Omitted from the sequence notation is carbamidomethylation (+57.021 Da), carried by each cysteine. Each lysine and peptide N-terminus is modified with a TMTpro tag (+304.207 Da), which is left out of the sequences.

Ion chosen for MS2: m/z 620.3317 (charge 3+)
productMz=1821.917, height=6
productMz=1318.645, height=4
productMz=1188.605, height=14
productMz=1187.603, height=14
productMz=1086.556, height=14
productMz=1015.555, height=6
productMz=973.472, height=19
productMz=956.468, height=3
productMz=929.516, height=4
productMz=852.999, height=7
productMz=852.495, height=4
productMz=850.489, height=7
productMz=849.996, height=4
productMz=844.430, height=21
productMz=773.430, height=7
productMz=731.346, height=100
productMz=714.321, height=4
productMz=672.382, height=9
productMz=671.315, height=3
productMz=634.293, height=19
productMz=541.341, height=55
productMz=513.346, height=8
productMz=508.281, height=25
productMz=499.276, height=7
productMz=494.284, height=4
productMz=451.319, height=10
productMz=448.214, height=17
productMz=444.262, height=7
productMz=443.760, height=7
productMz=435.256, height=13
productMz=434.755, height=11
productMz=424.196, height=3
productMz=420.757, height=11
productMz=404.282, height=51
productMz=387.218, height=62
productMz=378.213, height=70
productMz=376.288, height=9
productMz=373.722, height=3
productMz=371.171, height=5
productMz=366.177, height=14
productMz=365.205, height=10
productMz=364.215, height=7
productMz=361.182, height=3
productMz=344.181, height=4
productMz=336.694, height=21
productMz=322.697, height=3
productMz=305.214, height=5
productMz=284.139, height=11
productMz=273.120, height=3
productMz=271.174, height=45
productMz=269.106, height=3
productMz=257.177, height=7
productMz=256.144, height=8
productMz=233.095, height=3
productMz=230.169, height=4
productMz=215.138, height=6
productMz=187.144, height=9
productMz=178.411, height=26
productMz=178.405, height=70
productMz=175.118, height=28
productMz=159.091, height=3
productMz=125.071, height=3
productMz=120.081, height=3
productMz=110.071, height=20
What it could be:
#1 VHMTLELPWSADR	0.99
Chemical formula: C77[13C]7H132N20[15N]2O23S
Theoretical neutral mass: 1857.9732 Da
Matched intensity: 78%
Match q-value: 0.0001
Assignments: y1 175.118; y3 361.182; y4 448.214; y5 634.293; y6 731.346; y6^2 366.177; y7 844.430; y8 973.472; y9 1086.556; y10 1187.603; y11 1318.645; b1 404.282; b2 541.341; b2^2 271.174; b3 672.382; b3^2 336.694; b4 773.430; b4^2 387.218; b5^2 443.760; b6 1015.555; b6^2 508.281; y2-NH3 273.120; y6-NH3 714.321; b4-H2O^2 378.213; b5-H2O^2 434.755; b6-H2O^2 499.276; a1 376.288; a2 513.346; internal-TL-CO 187.144; internal-TL 215.138; internal-MT 233.095; internal-PW-CO 256.144; internal-HM 269.106; internal-PW 284.139; internal-TLE 344.181; internal-PWS 371.171; imm. H 110.071; imm. W 159.091; tag ion 305.214; b5^2 M+1 444.262; y10 M+1 1188.605

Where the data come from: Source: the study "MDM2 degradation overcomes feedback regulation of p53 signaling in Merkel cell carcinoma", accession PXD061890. The analysed material came from Homo sapiens. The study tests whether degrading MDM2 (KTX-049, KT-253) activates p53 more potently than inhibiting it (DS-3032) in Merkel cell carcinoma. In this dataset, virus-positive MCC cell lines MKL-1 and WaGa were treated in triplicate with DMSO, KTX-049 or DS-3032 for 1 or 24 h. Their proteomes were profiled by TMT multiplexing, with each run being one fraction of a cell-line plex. Proteins were proteolysed with trypsin. Instrument = Orbitrap Fusion Lumos; fragmentation = HCD.